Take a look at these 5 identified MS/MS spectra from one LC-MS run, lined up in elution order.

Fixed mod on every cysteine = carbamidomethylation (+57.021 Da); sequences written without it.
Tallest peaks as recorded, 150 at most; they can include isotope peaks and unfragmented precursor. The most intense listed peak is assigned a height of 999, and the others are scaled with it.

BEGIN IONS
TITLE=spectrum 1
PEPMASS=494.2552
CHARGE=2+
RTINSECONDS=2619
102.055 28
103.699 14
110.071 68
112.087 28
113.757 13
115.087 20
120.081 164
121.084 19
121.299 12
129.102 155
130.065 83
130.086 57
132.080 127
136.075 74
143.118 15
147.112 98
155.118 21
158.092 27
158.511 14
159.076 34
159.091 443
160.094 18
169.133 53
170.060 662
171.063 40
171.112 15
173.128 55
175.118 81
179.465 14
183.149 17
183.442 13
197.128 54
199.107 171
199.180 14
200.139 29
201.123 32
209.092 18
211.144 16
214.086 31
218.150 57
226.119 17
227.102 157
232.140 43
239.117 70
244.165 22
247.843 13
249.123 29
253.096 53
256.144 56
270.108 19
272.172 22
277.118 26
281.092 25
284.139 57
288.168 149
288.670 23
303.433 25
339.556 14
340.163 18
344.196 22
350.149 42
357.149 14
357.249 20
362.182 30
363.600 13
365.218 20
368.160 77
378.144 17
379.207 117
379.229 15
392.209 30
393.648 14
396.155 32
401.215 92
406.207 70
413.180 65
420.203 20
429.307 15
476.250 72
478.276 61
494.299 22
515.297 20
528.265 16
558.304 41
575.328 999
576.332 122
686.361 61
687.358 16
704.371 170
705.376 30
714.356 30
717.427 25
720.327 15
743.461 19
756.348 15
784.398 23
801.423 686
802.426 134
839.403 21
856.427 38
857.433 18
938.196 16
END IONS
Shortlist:
1) WPEPVFGR, 99%
Precursor error: -1.6 ppm | Taxon: Homo sapiens | Order not shown by the fragments: none
Peak identities: 102.055 -> immonium E, 112.087 -> immonium R-NH3, 120.081 -> immonium F, 121.084 -> immonium F isotope, 158.092 -> y1-NH3, 159.091 -> immonium W, 160.094 -> immonium W isotope, 169.133 -> internal PV-CO, 175.118 -> y1, 197.128 -> internal PV, 199.107 -> internal PE-CO, 209.092 -> internal PE-H2O, 227.102 -> internal PE, 232.140 -> y2, 256.144 -> a2, 284.139 -> b2, 288.168 -> y5^2, 288.670 -> y5^2 isotope, 344.196 -> internal PVF, 362.182 -> y3-NH3, 379.207 -> y3, 392.209 -> y7-H2O^2, 401.215 -> y7^2, 413.180 -> b3, 478.276 -> y4, 558.304 -> y5-NH3, 575.328 -> y5, 576.332 -> y5 isotope, 686.361 -> y6-H2O, 687.358 -> y6-H2O isotope, 704.371 -> y6, 705.376 -> y6 isotope, 784.398 -> y7-NH3, 801.423 -> y7, 802.426 -> y7 isotope

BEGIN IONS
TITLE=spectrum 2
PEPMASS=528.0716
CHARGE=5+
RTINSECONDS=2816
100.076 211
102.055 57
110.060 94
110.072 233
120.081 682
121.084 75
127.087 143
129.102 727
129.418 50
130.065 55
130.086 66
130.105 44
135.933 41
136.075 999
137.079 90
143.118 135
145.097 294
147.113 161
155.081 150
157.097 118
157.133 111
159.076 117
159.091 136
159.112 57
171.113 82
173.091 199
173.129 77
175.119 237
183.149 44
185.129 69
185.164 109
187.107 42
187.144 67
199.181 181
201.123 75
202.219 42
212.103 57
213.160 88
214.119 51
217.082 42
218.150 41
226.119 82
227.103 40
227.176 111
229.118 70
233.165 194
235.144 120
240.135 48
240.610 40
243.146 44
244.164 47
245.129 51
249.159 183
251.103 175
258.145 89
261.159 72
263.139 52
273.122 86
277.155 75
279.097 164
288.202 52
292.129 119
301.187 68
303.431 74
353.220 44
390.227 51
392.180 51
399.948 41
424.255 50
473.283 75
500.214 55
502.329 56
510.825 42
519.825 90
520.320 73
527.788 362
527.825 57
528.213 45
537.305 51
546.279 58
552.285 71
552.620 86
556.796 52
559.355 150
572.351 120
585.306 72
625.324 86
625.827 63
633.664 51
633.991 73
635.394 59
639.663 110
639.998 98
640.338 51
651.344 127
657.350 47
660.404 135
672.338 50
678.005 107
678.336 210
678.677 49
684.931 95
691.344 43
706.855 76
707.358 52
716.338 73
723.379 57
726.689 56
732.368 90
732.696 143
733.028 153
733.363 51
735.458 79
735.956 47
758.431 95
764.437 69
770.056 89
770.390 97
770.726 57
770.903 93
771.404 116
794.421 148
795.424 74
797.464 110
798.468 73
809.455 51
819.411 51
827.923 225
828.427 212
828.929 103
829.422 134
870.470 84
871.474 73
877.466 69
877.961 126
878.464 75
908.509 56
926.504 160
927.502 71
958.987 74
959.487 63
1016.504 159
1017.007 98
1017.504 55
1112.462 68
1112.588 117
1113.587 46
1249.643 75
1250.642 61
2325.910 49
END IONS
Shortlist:
1) ATGVLYDYVNKYHWEHTGLTLR, 99%
Precursor error: +1.2 ppm | Taxon: Homo sapiens | Order not shown by the fragments: A1-T2, G3-V4, L19-T20
Peak identities: 102.055 -> immonium E, 110.072 -> immonium H, 136.075 -> immonium Y, 137.079 -> immonium Y isotope, 145.097 -> a2, 155.081 -> b2-H2O, 159.091 -> immonium W, 173.091 -> b2, 175.119 -> y1, 212.103 -> b3-H2O, 240.135 -> internal TGV-H2O, 258.145 -> internal TGV, 288.202 -> y2, 390.227 -> y7-H2O^2, 392.180 -> internal LYD, 424.255 -> b5-H2O, 502.329 -> y4, 552.285 -> y13^3, 552.620 -> y13^3 isotope, 556.796 -> y9^2, 559.355 -> y5, 585.306 -> y14^3, 625.324 -> y10^2, 625.827 -> y10^2 isotope, 639.663 -> y15^3, 639.998 -> y15^3 isotope, 640.338 -> y15^3 2nd isotope, 660.404 -> y6, 678.005 -> y16^3, 678.336 -> y16^3 isotope, 706.855 -> y11^2, 707.358 -> y11^2 isotope, 732.368 -> y17^3, 732.696 -> y17^3 isotope, 733.028 -> y17^3 2nd isotope, 733.363 -> y17^3 3rd isotope, 770.056 -> y18^3, 770.390 -> y18^3 isotope, 770.726 -> y18^3 2nd isotope, 770.903 -> y12^2, 771.404 -> y12^2 isotope, 797.464 -> y7, 798.468 -> y7 isotope, 819.411 -> y13-NH3^2, 827.923 -> y13^2, 828.427 -> y13^2 isotope, 828.929 -> y13^2 2nd isotope, 877.466 -> y14^2, 877.961 -> y14^2 isotope, 878.464 -> y14^2 2nd isotope, 926.504 -> y8, 927.502 -> y8 isotope, 958.987 -> y15^2, 959.487 -> y15^2 isotope, 1016.504 -> y16^2, 1017.007 -> y16^2 isotope, 1017.504 -> y16^2 2nd isotope, 1112.588 -> y9, 1113.587 -> y9 isotope, 1249.643 -> y10, 1250.642 -> y10 isotope

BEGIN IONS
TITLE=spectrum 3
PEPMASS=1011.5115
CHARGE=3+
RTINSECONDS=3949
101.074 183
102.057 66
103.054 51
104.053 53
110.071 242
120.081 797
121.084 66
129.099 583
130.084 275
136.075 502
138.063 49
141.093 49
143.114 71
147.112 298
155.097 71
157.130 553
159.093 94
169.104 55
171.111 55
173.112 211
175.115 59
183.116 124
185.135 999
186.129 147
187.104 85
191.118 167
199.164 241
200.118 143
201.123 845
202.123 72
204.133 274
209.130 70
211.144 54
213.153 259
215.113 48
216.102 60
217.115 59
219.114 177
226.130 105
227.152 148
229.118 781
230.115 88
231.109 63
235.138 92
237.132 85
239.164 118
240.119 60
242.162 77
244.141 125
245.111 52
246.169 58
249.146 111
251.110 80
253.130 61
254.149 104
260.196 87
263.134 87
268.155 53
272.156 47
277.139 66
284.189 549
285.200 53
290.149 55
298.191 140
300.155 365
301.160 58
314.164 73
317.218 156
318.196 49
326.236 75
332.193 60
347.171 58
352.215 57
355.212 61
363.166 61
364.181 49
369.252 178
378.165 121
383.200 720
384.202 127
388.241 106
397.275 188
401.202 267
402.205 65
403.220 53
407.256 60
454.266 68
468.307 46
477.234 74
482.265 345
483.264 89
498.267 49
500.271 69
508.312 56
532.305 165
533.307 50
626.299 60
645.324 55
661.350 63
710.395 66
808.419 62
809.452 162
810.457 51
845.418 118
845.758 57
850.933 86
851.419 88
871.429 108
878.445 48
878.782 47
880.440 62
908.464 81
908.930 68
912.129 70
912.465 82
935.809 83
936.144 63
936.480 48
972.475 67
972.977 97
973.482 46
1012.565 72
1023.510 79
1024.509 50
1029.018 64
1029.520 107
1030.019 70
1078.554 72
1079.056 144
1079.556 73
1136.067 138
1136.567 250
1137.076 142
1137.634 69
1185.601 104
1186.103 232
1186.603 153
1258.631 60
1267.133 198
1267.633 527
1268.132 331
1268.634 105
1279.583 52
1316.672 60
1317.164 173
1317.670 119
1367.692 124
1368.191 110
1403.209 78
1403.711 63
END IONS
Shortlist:
1) DLATVYVDVLKDSGRDYVSQFEGSALGK, 99%
Precursor error: -0.4 ppm | Taxon: Homo sapiens | Order not shown by the fragments: D1-L2, K11-V18, S19-Q20, G23-A25
Peak identities: 120.081 -> immonium F, 121.084 -> immonium F isotope, 130.084 -> y1-NH3, 136.075 -> immonium Y, 147.112 -> y1, 171.111 -> internal LG, 201.123 -> a2, 202.123 -> a2 isotope, 204.133 -> y2, 229.118 -> b2, 300.155 -> b3, 301.160 -> internal SGR, 317.218 -> y3, 363.166 -> internal SQF, 378.165 -> internal YVD, 401.202 -> b4, 402.205 -> b4 isotope, 477.234 -> internal VYVD, 482.265 -> b5-H2O, 483.264 -> b5-H2O isotope, 500.271 -> b5, 532.305 -> y6, 533.307 -> y6 isotope, 645.324 -> b6-H2O, 661.350 -> y7, 808.419 -> y8, 972.475 -> y18^2, 972.977 -> y18^2 isotope, 973.482 -> y18^2 2nd isotope, 1023.510 -> y10, 1024.509 -> y10 isotope, 1029.018 -> y19^2, 1029.520 -> y19^2 isotope, 1030.019 -> y19^2 2nd isotope, 1078.554 -> y20^2, 1079.056 -> y20^2 isotope, 1079.556 -> y20^2 2nd isotope, 1136.067 -> y21^2, 1136.567 -> y21^2 isotope, 1137.076 -> y21^2 2nd isotope, 1185.601 -> y22^2, 1186.103 -> y22^2 isotope, 1186.603 -> y22^2 2nd isotope, 1267.133 -> y23^2, 1267.633 -> y12-H2O, 1268.634 -> y12-H2O isotope, 1316.672 -> y24^2, 1317.164 -> y24^2 isotope, 1317.670 -> y24^2 2nd isotope

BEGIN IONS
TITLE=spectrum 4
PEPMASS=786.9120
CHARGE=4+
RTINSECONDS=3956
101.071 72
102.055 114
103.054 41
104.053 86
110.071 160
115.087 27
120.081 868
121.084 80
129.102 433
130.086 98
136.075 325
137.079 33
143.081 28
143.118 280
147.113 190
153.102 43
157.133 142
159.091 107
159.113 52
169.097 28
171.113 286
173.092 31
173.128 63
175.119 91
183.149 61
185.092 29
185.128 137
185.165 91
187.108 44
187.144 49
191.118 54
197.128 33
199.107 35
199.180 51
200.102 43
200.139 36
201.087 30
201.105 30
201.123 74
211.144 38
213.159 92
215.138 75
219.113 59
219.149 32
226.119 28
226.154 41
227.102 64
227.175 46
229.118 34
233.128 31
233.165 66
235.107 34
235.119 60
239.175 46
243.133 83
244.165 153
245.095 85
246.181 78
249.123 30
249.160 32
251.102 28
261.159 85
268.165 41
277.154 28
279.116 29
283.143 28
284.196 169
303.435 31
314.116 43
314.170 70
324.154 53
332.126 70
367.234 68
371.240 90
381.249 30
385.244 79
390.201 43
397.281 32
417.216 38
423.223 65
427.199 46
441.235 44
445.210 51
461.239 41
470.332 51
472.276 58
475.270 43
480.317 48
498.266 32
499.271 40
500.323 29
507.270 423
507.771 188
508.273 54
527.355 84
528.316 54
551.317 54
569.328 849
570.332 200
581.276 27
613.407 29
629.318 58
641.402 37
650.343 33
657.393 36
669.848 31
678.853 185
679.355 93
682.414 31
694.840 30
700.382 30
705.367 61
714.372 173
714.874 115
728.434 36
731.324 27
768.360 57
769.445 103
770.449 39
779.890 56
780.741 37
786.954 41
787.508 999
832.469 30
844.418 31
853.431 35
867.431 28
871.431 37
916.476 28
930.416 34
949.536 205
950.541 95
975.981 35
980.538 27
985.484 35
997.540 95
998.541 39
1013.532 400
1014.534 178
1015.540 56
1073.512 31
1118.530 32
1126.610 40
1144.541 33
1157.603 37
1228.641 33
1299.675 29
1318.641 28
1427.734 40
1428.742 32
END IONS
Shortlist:
1) AVLTIDEKGTEAAGAMFLEAIPM(ox)SIPPEVK, 99%
Precursor error: +1.7 ppm | Taxon: Homo sapiens | Order not shown by the fragments: A1-V2, I5-E11, L18-A20, P27-E28
Peak identities: 102.055 -> immonium E, 104.053 -> immonium M, 115.087 -> internal AA-CO, 120.081 -> immonium F, 121.084 -> immonium F isotope, 129.102 -> y1-H2O, 130.086 -> y1-NH3, 143.081 -> internal AA, 143.118 -> a2, 147.113 -> y1, 153.102 -> b2-H2O, 157.133 -> internal AI-CO, 171.113 -> b2, 173.092 -> internal EA-CO, 173.128 -> internal SI-CO, 183.149 -> internal IP-CO, 185.128 -> internal AI, 185.165 -> internal VL-CO, 187.144 -> internal LT-CO, 197.128 -> internal LT-H2O, 199.107 -> internal PE-CO, 200.102 -> internal AAG, 201.087 -> internal EA, 201.123 -> internal SI, 211.144 -> internal IP, 213.159 -> internal VL, 215.138 -> internal LT, 227.102 -> internal PE, 229.118 -> internal ID, 233.165 -> internal FL-CO, 243.133 -> internal LE, 245.095 -> internal PM(ox), 246.181 -> y2, 261.159 -> internal FL, 279.116 -> internal MF, 284.196 -> b3, 314.116 -> internal PM(ox)S-H2O, 314.170 -> internal LEA, 324.154 -> internal PPE, 332.126 -> internal PM(ox)S, 367.234 -> b4-H2O, 385.244 -> b4, 390.201 -> internal FLE, 423.223 -> internal PPEV, 445.210 -> internal IPM(ox)S, 461.239 -> internal FLEA, 472.276 -> y4, 475.270 -> y9-CH4SO^2, 480.317 -> b5-H2O, 498.266 -> y9-H2O^2, 507.270 -> y9^2, 507.771 -> y9^2 isotope, 508.273 -> y9^2 2nd isotope, 551.317 -> y5-H2O, 569.328 -> y5, 570.332 -> y5 isotope, 650.343 -> b13^2, 669.848 -> b14-H2O^2, 678.853 -> b14^2, 679.355 -> b14^2 isotope, 682.414 -> y6, 705.367 -> b15-H2O^2, 714.372 -> b15^2, 714.874 -> b15^2 isotope, 769.445 -> y7, 770.449 -> y7 isotope, 779.890 -> b16^2, 844.418 -> b17-H2O^2, 853.431 -> b17^2, 916.476 -> y8, 949.536 -> y9-CH4SO, 950.541 -> y9-CH4SO isotope, 1013.532 -> y9, 1014.534 -> y9 isotope, 1015.540 -> y9 2nd isotope, 1126.610 -> y10, 1157.603 -> b11, 1228.641 -> b12, 1299.675 -> b13, 1427.734 -> b15, 1428.742 -> b15 isotope

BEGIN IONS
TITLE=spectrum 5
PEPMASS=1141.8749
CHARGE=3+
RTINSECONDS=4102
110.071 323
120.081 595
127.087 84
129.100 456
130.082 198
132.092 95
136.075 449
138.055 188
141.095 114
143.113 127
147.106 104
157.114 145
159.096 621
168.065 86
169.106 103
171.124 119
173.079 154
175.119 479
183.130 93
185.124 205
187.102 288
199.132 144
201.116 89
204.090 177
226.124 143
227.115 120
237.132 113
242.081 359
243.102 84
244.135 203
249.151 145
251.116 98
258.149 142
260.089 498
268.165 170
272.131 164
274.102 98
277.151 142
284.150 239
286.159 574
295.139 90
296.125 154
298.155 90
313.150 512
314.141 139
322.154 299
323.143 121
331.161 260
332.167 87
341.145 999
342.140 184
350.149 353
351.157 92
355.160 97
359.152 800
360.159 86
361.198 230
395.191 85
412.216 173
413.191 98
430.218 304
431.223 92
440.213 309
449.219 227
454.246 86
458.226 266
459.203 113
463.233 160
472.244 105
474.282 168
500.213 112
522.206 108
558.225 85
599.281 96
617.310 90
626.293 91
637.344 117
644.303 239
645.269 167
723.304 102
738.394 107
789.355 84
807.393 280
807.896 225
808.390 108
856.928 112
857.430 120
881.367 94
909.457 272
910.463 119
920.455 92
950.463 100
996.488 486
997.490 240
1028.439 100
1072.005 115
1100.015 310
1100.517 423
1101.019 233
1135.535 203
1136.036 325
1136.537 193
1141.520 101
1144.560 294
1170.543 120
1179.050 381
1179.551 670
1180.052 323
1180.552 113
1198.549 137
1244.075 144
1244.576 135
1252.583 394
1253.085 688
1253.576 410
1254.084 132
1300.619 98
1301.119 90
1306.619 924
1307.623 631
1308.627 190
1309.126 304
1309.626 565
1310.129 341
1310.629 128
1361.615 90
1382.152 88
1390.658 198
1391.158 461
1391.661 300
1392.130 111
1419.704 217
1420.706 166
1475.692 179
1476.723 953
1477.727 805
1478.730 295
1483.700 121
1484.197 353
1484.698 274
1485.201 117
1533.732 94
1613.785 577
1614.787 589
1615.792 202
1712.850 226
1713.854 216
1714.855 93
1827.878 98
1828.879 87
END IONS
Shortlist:
1) GDSVVWYLFSAGNEADVHGIYFSGNTYLWR, 99%
Precursor error: +0.9 ppm | Taxon: Homo sapiens | Order not shown by the fragments: G1-S3, Y7-L8, G12-A15, Y21-F22, G24-N25
Peak identities: 110.071 -> immonium H, 120.081 -> immonium F, 136.075 -> immonium Y, 175.119 -> y1, 237.132 -> internal VH, 260.089 -> b3, 322.154 -> internal WY-CO, 331.161 -> a4, 332.167 -> a4 isotope, 341.145 -> b4-H2O, 350.149 -> internal WY, 359.152 -> b4, 361.198 -> y2, 440.213 -> b5-H2O, 449.219 -> internal VWY, 458.226 -> b5, 463.233 -> internal WYL, 474.282 -> y3, 626.293 -> b6-H2O, 637.344 -> y4, 644.303 -> b6, 738.394 -> y5, 789.355 -> b7-H2O, 807.393 -> y13^2, 807.896 -> y13^2 isotope, 856.928 -> y14^2, 857.430 -> y14^2 isotope, 909.457 -> y7, 910.463 -> y7 isotope, 920.455 -> b8, 996.488 -> y8, 997.490 -> y8 isotope, 1100.015 -> y19^2, 1100.517 -> y19^2 isotope, 1101.019 -> y19^2 2nd isotope, 1135.535 -> y20^2, 1136.036 -> y20^2 isotope, 1136.537 -> y20^2 2nd isotope, 1170.543 -> y21-NH3^2, 1179.050 -> y21^2, 1179.551 -> y21^2 isotope, 1180.052 -> y21^2 2nd isotope, 1180.552 -> y21^2 3rd isotope, 1244.075 -> y22-NH3^2, 1244.576 -> y22-NH3^2 isotope, 1252.583 -> y22^2, 1253.085 -> y22^2 isotope, 1300.619 -> y23-NH3^2, 1301.119 -> y23-NH3^2 isotope, 1306.619 -> y10, 1307.623 -> y10 isotope, 1308.627 -> y10 2nd isotope, 1382.152 -> y24-NH3^2, 1390.658 -> y24^2, 1391.158 -> y24^2 isotope, 1391.661 -> y24^2 2nd isotope, 1419.704 -> y11, 1420.706 -> y11 isotope, 1476.723 -> y12, 1477.727 -> y12 isotope, 1478.730 -> y12 2nd isotope, 1483.700 -> y25^2, 1484.197 -> y25^2 isotope, 1484.698 -> y25^2 2nd isotope, 1485.201 -> y25^2 3rd isotope, 1613.785 -> y13, 1614.787 -> y13 isotope, 1615.792 -> y13 2nd isotope, 1712.850 -> y14, 1713.854 -> y14 isotope, 1714.855 -> y14 2nd isotope, 1827.878 -> y15, 1828.879 -> y15 isotope

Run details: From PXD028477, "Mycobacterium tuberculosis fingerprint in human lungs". Species listed for the study: Homo sapiens and Mycobacterium tuberculosis H37Rv. Proof-of-concept study testing whether pulmonary tuberculosis can be diagnosed from exhaled breath condensate (EBC) by detecting Mycobacterium tuberculosis lipids, lipoarabinomannan and proteins. Label-free proteomics compared individual EBCs from smear-positive adult TB patients and culture- or smear-positive children with healthy adults, healthy children and adults with bacterial pneumonia, and followed some children during anti-TB treatment. Recorded for this sample: material: exhaled breath condensate; extract: total protein, trypsin digest. The protein sample was treated with trypsin for digestion. The measurements were made on Q Exactive HF-X.